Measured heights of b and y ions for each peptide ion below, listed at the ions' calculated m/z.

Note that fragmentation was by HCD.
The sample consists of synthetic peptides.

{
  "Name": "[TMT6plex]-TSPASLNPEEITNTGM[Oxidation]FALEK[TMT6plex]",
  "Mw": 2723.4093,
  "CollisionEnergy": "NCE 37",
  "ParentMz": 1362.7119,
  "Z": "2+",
  "msms": {"331.218": [38, "b1"], "376.276": [75, "y1"], "418.250": [64, "b2"], "505.318": [38, "y2"], "515.303": [2, "b3"], "586.340": [28, "b4"], "618.402": [34, "y3"], "673.372": [68, "b5"], "689.440": [26, "y4"], "786.456": [44, "b6"], "836.508": [20, "y5"], "900.499": [100, "b7"], "1040.565": [5, "y7"], "1126.594": [10, "b9"], "1141.612": [3, "y8"], "1255.637": [20, "b10"], "1356.703": [3, "y10"], "1368.721": [7, "b11"]}
}

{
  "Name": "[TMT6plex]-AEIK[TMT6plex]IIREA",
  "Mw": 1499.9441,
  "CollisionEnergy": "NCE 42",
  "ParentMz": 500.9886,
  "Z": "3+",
  "msms": {"219.098": [2, "y2"], "301.207": [12, "b1"], "375.199": [6, "y3"], "430.250": [32, "b2"], "450.800": [100, "b4++"], "479.816": [5, "y6++"], "488.283": [6, "y4"], "507.342": [56, "b5++"], "536.358": [14, "y7++"], "543.334": [11, "b3"], "563.884": [21, "b6++"], "600.879": [13, "y8++"], "601.367": [15, "y5"], "958.625": [3, "y6"]}
}

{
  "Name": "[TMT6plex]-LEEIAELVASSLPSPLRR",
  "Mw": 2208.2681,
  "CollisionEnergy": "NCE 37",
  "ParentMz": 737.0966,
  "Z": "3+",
  "msms": {"175.119": [34, "y1"], "271.182": [4, "y4++"], "343.254": [17, "b1"], "363.224": [24, "y6++"], "419.767": [7, "y7++"], "444.304": [2, "y3"], "463.283": [4, "y8++"], "472.297": [7, "b2"], "506.799": [6, "y9++"], "541.357": [5, "y4"], "542.317": [9, "y10++"], "591.851": [4, "y11++"], "601.339": [20, "b3"], "628.389": [2, "y5"], "648.393": [18, "y12++"], "712.915": [3, "y13++"], "714.424": [28, "b4"], "725.442": [47, "y6"], "748.433": [6, "y14++"], "785.461": [29, "b5"], "804.975": [8, "y15++"], "869.497": [10, "y16++"], "914.503": [100, "b6"], "925.558": [7, "y8"], "934.018": [17, "y17++"], "1012.590": [12, "y9"], "1018.085": [25, "b17++"], "1027.587": [96, "b7"], "1083.627": [12, "y10"], "1126.656": [14, "b8"], "1182.695": [4, "y11"], "1197.693": [7, "b9"], "1295.779": [2, "y12"]}
}

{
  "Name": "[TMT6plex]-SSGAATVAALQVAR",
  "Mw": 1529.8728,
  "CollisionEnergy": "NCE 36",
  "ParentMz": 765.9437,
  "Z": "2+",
  "msms": {"175.119": [100, "y1"], "246.156": [18, "y2"], "317.202": [67, "b1"], "345.224": [14, "y3"], "404.234": [33, "b2"], "461.256": [32, "b3"], "532.293": [47, "b4"], "586.367": [10, "y5"], "603.330": [45, "b5"], "657.404": [14, "y6"], "704.378": [62, "b6"], "728.441": [31, "y7"], "803.446": [38, "b7"], "827.510": [16, "y8"], "874.483": [41, "b8"], "928.557": [23, "y9"], "945.520": [55, "b9"], "999.595": [23, "y10"], "1058.604": [20, "b10"], "1070.632": [10, "y11"], "1127.653": [21, "y12"], "1186.663": [9, "b11"], "1214.685": [31, "y13"], "1285.731": [3, "b12"], "1356.768": [6, "b13"]}
}

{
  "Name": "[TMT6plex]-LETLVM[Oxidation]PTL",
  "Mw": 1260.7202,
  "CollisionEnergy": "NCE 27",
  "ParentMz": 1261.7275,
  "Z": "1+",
  "msms": {"330.202": [4, "y3"], "343.254": [4, "b1"], "472.297": [10, "b2"], "477.238": [7, "y4"], "573.345": [13, "b3"], "686.429": [40, "b4"], "785.497": [96, "b5"], "790.438": [2, "y7"], "919.480": [1, "y8"], "932.532": [100, "b6"], "1029.585": [1, "b7"], "1130.633": [9, "b8"]}
}

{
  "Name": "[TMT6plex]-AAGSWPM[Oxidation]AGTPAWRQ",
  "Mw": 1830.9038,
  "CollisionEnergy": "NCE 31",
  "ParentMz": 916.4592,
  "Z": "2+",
  "msms": {"147.076": [3, "y1"], "301.207": [60, "b1"], "303.178": [9, "y2"], "372.244": [45, "b2"], "429.266": [24, "b3"], "489.257": [7, "y3"], "516.298": [74, "b4"], "560.294": [3, "y4"], "565.774": [10, "y10++"], "657.347": [56, "y5"], "702.377": [100, "b5"], "758.394": [6, "y6"], "766.359": [1, "y14++"], "799.430": [2, "b6"], "815.416": [17, "y7"], "843.425": [23, "b14++"], "886.453": [18, "y8"], "946.465": [5, "b7"], "1017.503": [4, "b8"], "1033.488": [2, "y9"], "1074.524": [3, "b9"], "1130.541": [35, "y10"], "1175.572": [14, "b10"], "1316.620": [5, "y11"], "1343.661": [2, "b12"], "1403.652": [3, "y12"], "1460.674": [6, "y13"], "1531.711": [6, "y14"]}
}

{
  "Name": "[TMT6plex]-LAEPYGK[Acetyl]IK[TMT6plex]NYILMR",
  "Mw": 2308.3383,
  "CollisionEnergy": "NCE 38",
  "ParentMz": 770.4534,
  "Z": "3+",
  "msms": {"175.119": [60, "y1"], "306.159": [9, "y2"], "343.254": [56, "b1"], "414.291": [39, "b2"], "419.243": [15, "y3"], "532.328": [9, "y4"], "543.334": [100, "b3"], "583.849": [12, "y7++"], "640.387": [12, "b4"], "750.963": [10, "b9++"], "753.955": [15, "y10++"], "803.450": [14, "b5"], "807.985": [21, "b10++"], "809.434": [12, "y6"], "884.013": [99, "y12++"], "889.516": [29, "b11++"], "946.058": [23, "b12++"], "948.534": [15, "y13++"], "984.053": [42, "y14++"], "1002.600": [23, "b13++"], "1030.577": [17, "b7"], "1068.121": [16, "b14++"], "1166.692": [11, "y7"]}
}

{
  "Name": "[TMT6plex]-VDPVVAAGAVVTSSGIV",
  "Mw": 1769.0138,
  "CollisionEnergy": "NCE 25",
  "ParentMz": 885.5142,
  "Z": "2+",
  "msms": {"231.170": [5, "y2"], "329.239": [11, "b1"], "444.266": [26, "b2"], "462.256": [11, "y5"], "563.304": [21, "y6"], "640.387": [21, "b4"], "662.372": [21, "y7"], "739.455": [42, "b5"], "761.440": [84, "y8"], "810.492": [42, "b6"], "881.529": [37, "b7"], "938.551": [11, "b8"], "1009.588": [90, "b9"], "1108.656": [100, "b10"], "1207.725": [68, "b11"], "1308.772": [26, "b12"], "1539.858": [16, "b15"]}
}

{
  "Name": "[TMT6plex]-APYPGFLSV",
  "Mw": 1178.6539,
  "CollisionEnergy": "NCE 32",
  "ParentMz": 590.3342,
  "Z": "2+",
  "msms": {"118.086": [7, "y1"], "205.118": [40, "y2"], "301.207": [15, "b1"], "318.202": [6, "y3"], "398.260": [4, "b2"], "561.323": [63, "b3"], "619.345": [6, "y6"], "715.398": [100, "b5"], "862.466": [81, "b6"], "975.550": [13, "b7"]}
}

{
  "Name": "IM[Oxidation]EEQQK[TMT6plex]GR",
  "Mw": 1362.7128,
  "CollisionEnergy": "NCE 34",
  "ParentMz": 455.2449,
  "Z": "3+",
  "msms": {"175.119": [13, "y1"], "232.140": [5, "y2"], "261.127": [4, "b2"], "295.203": [5, "y3++"], "359.232": [7, "y4++"], "423.261": [21, "y5++"], "487.783": [36, "y6++"], "552.304": [100, "y7++"], "625.822": [37, "y8++"], "717.457": [1, "y4"]}
}

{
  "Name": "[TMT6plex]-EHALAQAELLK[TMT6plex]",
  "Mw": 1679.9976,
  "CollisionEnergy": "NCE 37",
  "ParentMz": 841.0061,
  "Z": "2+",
  "msms": {"359.213": [80, "b1"], "376.276": [82, "y1"], "440.248": [11, "b6++"], "475.766": [6, "b7++"], "489.360": [40, "y2"], "496.272": [86, "b2"], "567.309": [100, "b3"], "602.444": [35, "y3"], "661.903": [5, "y10++"], "680.393": [68, "b4"], "731.486": [22, "y4"], "751.430": [44, "b5"], "802.524": [30, "y5"], "879.489": [32, "b6"], "930.582": [21, "y6"], "950.526": [16, "b7"], "1001.619": [35, "y7"], "1079.568": [28, "b8"], "1114.703": [21, "y8"], "1185.740": [16, "y9"], "1192.652": [14, "b9"], "1305.736": [8, "b10"], "1322.799": [10, "y10"]}
}

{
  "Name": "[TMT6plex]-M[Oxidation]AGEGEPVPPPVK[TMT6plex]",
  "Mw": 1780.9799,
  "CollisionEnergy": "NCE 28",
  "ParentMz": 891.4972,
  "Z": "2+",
  "msms": {"376.276": [14, "y1"], "377.206": [6, "b1"], "448.243": [3, "b2"], "505.264": [2, "b3"], "572.397": [9, "y3"], "634.307": [5, "b4"], "669.450": [15, "y4"], "691.328": [2, "b5"], "766.502": [100, "y5"], "820.371": [24, "b6"], "865.571": [1, "y6"], "917.424": [3, "b7"], "962.624": [17, "y7"], "1016.492": [33, "b8"], "1148.688": [3, "y9"], "1405.789": [1, "y12"]}
}

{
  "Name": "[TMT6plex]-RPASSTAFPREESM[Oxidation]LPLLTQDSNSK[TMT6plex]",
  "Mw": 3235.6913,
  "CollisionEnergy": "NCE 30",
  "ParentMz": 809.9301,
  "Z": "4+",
  "msms": {"376.276": [36, "y1"], "463.308": [36, "y2"], "504.762": [18, "y7++"], "577.351": [36, "y3"], "598.300": [18, "b14+++"], "635.995": [55, "b15+++"], "664.383": [55, "y4"], "666.372": [9, "y10++"], "668.345": [45, "b16+++"], "706.040": [82, "b17+++"], "743.735": [36, "b18+++"], "777.417": [36, "b19+++"], "779.410": [100, "y5"], "858.446": [18, "b21+++"], "896.946": [18, "b14++"], "907.468": [45, "y6"], "953.488": [91, "b15++"], "954.482": [45, "b24+++"], "1008.516": [64, "y7"], "1058.557": [91, "b17++"], "1115.099": [64, "b18++"], "1121.600": [18, "y8"], "1165.622": [18, "b19++"]}
}

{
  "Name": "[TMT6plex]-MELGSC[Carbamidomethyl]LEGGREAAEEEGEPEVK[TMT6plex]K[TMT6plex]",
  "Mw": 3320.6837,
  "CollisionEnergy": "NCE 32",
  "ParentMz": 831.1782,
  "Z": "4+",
  "msms": {"361.211": [8, "b1"], "367.270": [4, "y2++"], "376.276": [16, "y1"], "416.805": [21, "y3++"], "490.253": [13, "b2"], "529.852": [100, "y5++"], "594.374": [4, "y6++"], "603.337": [7, "b3"], "622.884": [15, "y7++"], "660.359": [3, "b4"], "687.406": [9, "y8++"], "710.350": [6, "b11++"], "725.055": [19, "y16+++"], "733.534": [4, "y2"], "747.391": [6, "b5"], "751.927": [9, "y9++"], "768.069": [2, "y17+++"], "774.871": [3, "b12++"], "845.908": [3, "b14++"], "851.967": [4, "y11++"], "887.485": [6, "y12++"], "907.125": [3, "y21+++"], "910.429": [7, "b15++"], "944.820": [3, "y22+++"], "952.007": [4, "y13++"], "974.951": [5, "b16++"], "1020.506": [6, "b7"], "1039.472": [6, "b17++"], "1058.697": [10, "y5"], "1067.983": [5, "b18++"], "1132.504": [19, "b19++"], "1149.548": [10, "b8"]}
}